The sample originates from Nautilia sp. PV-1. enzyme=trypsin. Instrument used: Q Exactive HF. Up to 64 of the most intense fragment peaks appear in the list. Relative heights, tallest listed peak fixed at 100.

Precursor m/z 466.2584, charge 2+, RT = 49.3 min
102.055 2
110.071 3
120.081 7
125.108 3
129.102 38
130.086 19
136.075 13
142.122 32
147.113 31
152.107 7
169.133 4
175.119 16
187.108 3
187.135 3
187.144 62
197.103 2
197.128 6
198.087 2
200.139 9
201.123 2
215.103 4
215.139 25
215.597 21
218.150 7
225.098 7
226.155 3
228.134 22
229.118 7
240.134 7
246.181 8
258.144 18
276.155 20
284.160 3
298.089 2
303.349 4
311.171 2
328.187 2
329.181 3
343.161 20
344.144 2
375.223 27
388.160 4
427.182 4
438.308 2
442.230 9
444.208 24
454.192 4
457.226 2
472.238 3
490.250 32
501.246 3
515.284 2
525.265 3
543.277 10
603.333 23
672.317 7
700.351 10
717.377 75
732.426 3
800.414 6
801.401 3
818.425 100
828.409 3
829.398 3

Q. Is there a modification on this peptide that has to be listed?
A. The answer is no.

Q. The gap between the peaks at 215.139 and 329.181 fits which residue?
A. The gap amounts to 114.042; the matching residue is asparagine (N) at residue mass 114.043.

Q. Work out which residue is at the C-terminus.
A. Lysine (K).

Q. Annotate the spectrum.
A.
- 818.425: y7
- 717.377: y6
- 187.144: a2
- 129.102: y1-H2O
- 490.250: y4
- 147.113: y1
- 375.223: y3
- 215.139: b2
- 444.208: int. TNLD
- 603.333: y5
- 228.134: int. NL
- 343.161: int. NLD
- 276.155: y2
- 130.086: y1-NH3
- 258.144: y2-H2O
- 700.351: y6-NH3
- 442.230: int. NLDV
- 200.139: int. NL-CO
- 229.118: int. LD
- 800.414: y7-H2O
- 197.128: b2-H2O
- 215.103: int. DV
- 329.181: b3
- 187.108: int. DV-CO
- 801.401: y7-NH3
- 472.238: y4-H2O
- 328.187: int. LDV
- 201.123: int. LD-CO
- 311.171: b3-H2O
- 457.226: int. LDVE
- 344.144: int. DVE
- 102.055: imm. E

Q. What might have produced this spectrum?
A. ITNLDVEK
Conf.: 0.99

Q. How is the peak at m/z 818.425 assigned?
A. At m/z 818.425: y7, corresponding to the last 7 residues (TNLDVEK), charge 1+.